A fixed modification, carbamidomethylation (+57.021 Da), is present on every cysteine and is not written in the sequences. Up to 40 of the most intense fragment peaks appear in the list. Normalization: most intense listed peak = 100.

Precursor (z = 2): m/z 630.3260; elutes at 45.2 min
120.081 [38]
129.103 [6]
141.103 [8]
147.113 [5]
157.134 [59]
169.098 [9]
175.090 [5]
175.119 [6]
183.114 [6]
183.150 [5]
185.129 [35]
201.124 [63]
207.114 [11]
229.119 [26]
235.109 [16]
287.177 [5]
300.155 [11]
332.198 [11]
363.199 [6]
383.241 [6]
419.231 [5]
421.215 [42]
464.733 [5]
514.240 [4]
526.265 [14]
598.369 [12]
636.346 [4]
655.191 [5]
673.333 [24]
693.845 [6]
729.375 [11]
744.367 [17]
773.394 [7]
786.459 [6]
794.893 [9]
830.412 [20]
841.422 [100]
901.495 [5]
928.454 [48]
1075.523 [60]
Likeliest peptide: AIFSPAFYTSR - 99%
Molecular formula: C60H86N14O16 | Precursor error: +2.2 ppm | Share of listed intensity explained: 69% | Protein match: TNF receptor-associated factor 2 (TRAF2, Q12933) | Position in protein: 375-385 | Taxon: Homo sapiens | Residues the ladder does not order: A1-I2, T9-S10
Peak assignments:
120.081 [38] imm F
129.103 [6] ?
141.103 [8] int. PA-28
147.113 [5] ?
157.134 [59] a2
169.098 [9] int. PA
175.090 [5] ?
175.119 [6] y1
183.114 [6] ?
183.150 [5] ?
185.129 [35] b2
201.124 [63] ?
207.114 [11] int. FS-28
229.119 [26] ?
235.109 [16] int. FS
287.177 [5] ?
300.155 [11] ?
332.198 [11] b3
363.199 [6] y3
383.241 [6] ?
419.231 [5] b4
421.215 [42] y7^2
464.733 [5] y8^2
514.240 [4] ?
526.265 [14] y4
598.369 [12] ?
636.346 [4] ?
655.191 [5] ?
673.333 [24] y5
693.845 [6] ?
729.375 [11] ?
744.367 [17] y6
773.394 [7] ?
786.459 [6] ?
794.893 [9] ?
830.412 [20] ?
841.422 [100] y7
901.495 [5] ?
928.454 [48] y8
1075.523 [60] y9

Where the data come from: Sample origin: Homo sapiens. Frag. method: HCD.